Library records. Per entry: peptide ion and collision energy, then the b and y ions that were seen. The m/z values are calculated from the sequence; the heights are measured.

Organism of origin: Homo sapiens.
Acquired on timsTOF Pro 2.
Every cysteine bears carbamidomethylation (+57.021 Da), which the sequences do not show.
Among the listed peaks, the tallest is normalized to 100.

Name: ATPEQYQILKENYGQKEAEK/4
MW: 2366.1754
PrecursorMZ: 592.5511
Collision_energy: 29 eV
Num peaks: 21
276.155 43 y2
347.193 35 y3
476.235 43 y4
476.740 44 y8^2+
598.283 88 y10^2+
604.330 37 y5
651.340 78 b11^2+
662.331 57 y11^2+
718.873 100 y12^2+
732.389 16 y6
775.415 64 y13^2+
789.410 57 y7
882.434 39 b15^2+
920.976 70 y15^2+
946.481 9 b16^2+
952.473 25 y8
985.005 49 y16^2+
1044.536 23 b9
1049.526 40 y17^2+
1066.516 9 y9
1195.559 29 y10

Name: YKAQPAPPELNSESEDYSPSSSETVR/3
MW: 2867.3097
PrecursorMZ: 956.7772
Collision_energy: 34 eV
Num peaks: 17
375.235 55 y3
491.261 21 b4
504.278 10 y4
659.351 45 b6
678.342 80 y6
756.404 48 b7
765.374 44 y7
821.391 95 b15^2+
862.427 10 y8
878.905 84 b16^2+
943.916 59 y17^2+
949.458 75 y9
960.437 100 b17^2+
1003.953 56 b18^2+
1105.490 31 y20^2+
1227.549 30 y11
1356.591 21 y12

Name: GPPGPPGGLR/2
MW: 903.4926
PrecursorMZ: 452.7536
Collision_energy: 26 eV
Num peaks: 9
252.134 7 b3
288.203 4 y2
309.156 20 b4
402.246 11 y4
499.299 14 y5
596.352 34 y6
653.373 21 y7
730.388 3 b9
750.426 100 y8

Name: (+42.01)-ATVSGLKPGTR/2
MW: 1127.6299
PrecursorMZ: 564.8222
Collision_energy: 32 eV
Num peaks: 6
215.103 38 b2
458.225 9 b5
671.420 100 y6
728.441 23 y7
914.542 9 y9
1015.589 10 y10

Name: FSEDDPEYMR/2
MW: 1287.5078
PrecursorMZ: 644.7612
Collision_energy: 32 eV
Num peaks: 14
235.108 26 b2
306.159 30 y2
364.150 8 b3
469.223 25 y3
479.177 31 b4
594.204 30 b5
598.265 8 y4
695.318 100 y5
810.345 20 y6
925.372 55 y7
983.363 4 b8
1054.415 48 y8
1114.403 3 b9
1141.447 51 y9

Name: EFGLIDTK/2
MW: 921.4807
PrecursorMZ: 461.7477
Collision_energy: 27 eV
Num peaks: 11
248.160 63 y2
277.118 48 b2
334.140 16 b3
363.187 100 y3
447.224 33 b4
476.271 60 y4
589.356 48 y5
646.377 85 y6
675.335 17 b6
776.383 58 b7
793.445 28 y7

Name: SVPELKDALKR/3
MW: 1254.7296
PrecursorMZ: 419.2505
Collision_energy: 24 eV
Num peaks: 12
301.685 29 y5^2+
365.732 25 y6^2+
416.298 8 y3
422.274 14 y7^2+
486.795 15 y8^2+
487.335 17 y4
535.322 100 y9^2+
541.316 25 b10^2+
602.362 20 y5
730.457 8 y6
843.541 9 y7
972.584 18 y8

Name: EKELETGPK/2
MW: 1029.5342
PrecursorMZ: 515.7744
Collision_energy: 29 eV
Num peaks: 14
244.166 10 y2
258.145 5 b2
301.187 27 y3
387.187 17 b3
402.235 28 y4
500.271 17 b4
531.277 26 y5
629.314 3 b5
644.361 38 y6
730.362 4 b6
773.404 100 y7
787.383 7 b7
884.436 3 b8
901.499 4 y8